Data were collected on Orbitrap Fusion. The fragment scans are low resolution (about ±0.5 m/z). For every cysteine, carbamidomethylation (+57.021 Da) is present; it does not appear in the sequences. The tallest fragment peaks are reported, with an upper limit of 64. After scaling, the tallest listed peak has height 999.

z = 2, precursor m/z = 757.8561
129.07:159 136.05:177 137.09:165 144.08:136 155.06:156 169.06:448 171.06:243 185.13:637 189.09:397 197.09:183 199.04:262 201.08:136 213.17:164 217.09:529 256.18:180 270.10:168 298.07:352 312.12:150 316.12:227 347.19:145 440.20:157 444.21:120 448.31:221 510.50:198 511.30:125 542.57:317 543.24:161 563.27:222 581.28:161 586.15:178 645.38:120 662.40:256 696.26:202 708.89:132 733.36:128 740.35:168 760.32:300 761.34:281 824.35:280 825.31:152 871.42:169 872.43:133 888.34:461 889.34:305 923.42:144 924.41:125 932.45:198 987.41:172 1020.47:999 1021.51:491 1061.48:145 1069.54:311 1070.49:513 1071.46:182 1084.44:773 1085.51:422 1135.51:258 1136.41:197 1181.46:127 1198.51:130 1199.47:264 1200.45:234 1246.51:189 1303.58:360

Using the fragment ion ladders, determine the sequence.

With a charge of 2+, the precursor at m/z 757.8561 amounts to 1513.698 Da as a neutral molecule.

y series | from C-terminus | start H2O + H+ (19.018):
y? 185.13: +166.11 = residues left unassigned
y? 256.18: +71.05 = A
y? 645.38: +389.20 = residues left unassigned
y? 760.32: +114.94 = D
y? 888.34: +128.02 = K/Q
y? 987.41: +99.07 = V
y? 1084.44: +97.03 = P
y? 1199.47: +115.03 = D
Delta mass, final y ion to intact peptide (MH+): 315.23 = a gap that fits E + W (order open)

b ladder, read from the N-terminal end, beginning with a proton (1.007):
b2 217.09: +216.08 = a gap that fits D + T, or E + S (order open)
b3 316.12: +99.03 = V

Reading, N- to C-terminus: (216.08 Da)VDPV(K/Q)D(389.20 Da)A(166.11 Da) (unresolved stretches are given as masses).

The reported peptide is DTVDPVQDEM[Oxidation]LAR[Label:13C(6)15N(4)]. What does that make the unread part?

Gap 216.08 -> DT (216.075)
Gap 389.20 -> EM[Oxidation]L (389.162)
Gap 166.11 -> R[Label:13C(6)15N(4)] (166.109)
Its calculated mass is 1513.696 Da, and the precursor gives 1513.698.

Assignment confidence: 99%
Peaks accounted for:
ion	m/z
y9	1084.44
y1	185.13
b2	217.09
y7	888.34
y9 iso1	1085.51
a2	189.09
b3-H2O	298.07
y9++	542.57
y7 iso1	889.34
y6	760.32
y10	1199.47
b2-H2O	199.04
y10 iso1	1200.45
b3	316.12
y2	256.18
y8	987.41
y5	645.38